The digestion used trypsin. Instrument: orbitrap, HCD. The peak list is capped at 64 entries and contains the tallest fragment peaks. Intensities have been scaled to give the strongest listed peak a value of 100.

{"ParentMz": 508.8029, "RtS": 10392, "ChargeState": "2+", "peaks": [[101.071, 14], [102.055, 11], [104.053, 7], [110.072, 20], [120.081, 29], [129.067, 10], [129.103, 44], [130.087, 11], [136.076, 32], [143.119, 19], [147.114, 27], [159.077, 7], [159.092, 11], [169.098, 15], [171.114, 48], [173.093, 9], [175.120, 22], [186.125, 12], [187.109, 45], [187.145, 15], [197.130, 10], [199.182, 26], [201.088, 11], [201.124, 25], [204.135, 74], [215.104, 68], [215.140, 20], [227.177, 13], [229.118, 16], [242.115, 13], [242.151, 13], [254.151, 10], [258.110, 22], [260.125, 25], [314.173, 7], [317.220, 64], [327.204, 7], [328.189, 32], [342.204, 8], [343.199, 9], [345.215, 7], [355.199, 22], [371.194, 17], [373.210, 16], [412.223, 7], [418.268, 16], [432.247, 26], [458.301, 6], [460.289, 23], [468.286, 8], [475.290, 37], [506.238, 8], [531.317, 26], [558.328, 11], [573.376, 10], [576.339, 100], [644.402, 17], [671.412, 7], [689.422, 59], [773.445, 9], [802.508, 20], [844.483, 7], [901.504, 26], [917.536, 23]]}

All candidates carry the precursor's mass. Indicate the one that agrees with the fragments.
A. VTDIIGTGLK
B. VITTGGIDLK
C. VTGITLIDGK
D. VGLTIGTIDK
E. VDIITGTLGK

Candidate E: VDIITGTLGK. Ion matches (b and y): 6 for A, 2 for B, 5 for C, 2 for D and 12 for E.

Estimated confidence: 99%
Marked peaks:
147.114 y1
204.135 y2
317.220 y3
418.268 y4
475.290 y5
576.339 y6
689.422 y7
345.215 y7++
802.508 y8
917.536 y9
215.104 b2
328.189 b3
129.103 y1-H2O
130.087 y1-NH3
186.125 y2-H2O
558.328 y6-H2O
671.412 y7-H2O
187.109 a2
159.077 internal TG
187.145 internal IT-CO
197.130 internal IT-H2O
199.182 internal II-CO
201.124 internal DI-CO
215.140 internal IT
227.177 internal II
229.118 internal DI
242.115 internal TGT-H2O
260.125 internal TGT
342.204 internal DII
373.210 internal ITGT
Probable second peptide in the scan: LGAEIVDLGK, 2+, precursor 507.80. Ions: b2 171.114, b3 242.151, b4 371.194, y4 432.247, y5 531.317, y6 644.402, y7 773.445, y8 844.483, y9 901.504